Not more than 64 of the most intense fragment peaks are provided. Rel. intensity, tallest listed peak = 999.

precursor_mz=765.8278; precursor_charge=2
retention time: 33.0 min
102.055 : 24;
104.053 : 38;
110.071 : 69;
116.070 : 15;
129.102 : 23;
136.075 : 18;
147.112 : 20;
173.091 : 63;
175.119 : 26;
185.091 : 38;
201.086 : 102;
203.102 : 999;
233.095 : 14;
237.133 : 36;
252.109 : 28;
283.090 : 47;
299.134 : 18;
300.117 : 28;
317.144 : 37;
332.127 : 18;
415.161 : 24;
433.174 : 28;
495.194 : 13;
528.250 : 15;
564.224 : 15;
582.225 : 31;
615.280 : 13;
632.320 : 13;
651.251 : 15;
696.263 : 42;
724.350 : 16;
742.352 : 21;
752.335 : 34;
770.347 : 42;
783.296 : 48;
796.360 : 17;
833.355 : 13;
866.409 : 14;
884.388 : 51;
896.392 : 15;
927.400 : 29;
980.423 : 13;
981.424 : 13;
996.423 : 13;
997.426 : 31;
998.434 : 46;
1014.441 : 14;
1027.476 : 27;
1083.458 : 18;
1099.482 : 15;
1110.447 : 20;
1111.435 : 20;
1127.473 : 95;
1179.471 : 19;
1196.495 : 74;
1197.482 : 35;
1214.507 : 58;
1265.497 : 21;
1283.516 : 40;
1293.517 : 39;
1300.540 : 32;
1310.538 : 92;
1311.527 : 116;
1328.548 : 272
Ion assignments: 203.102 y2 | 317.144 y3 | 201.086 b2 | 332.127 b3 | 433.174 b4 | 770.347 b7 | 884.388 b8 | 998.434 b9 | 1127.473 b10 | 1214.507 b11 | 1328.548 b12 | 185.091 y2-H2O | 299.134 y3-H2O | 300.117 y3-NH3 | 415.161 b4-H2O | 528.250 b5-H2O | 615.280 b6-H2O | 752.335 b7-H2O | 980.423 b9-H2O | 1110.447 b10-NH3 | 1196.495 b11-H2O | 1197.482 b11-NH3 | 1310.538 b12-H2O | 1311.527 b12-NH3 | 173.091 a2 | 742.352 a7 | 1099.482 a10 | 233.095 int MT | 252.109 int HN | 495.194 int HNNE | 102.055 Imm-E | 104.053 Imm-M | 110.071 Imm-H | 981.424 b9-H2O isotope
Interpretation: AEMTLSHNNESNPS [very strong, 99%]
Intensity explained: 78% | Bonds covered: 9 of 13 | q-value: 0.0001 | Species: Vibrio cholerae | Residues whose order the peaks leave open: A1-E2, L5-H7, P13-S14

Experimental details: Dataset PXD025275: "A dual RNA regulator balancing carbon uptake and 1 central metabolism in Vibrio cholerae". The sample originates from Vibrio cholerae O1 biovar El Tor str. N16961. Recorded for this sample: material: cell lysate immunoprecipitate; genotype: wild type with SPA-tagged vcdP over-expression plasmid; treatment: anti-FLAG pull-down; medium: LB; time: mid-log phase. Proteolytic enzyme: trypsin. The peptide ions were fragmented by HCD; the mass spectrometer was Q Exactive Plus.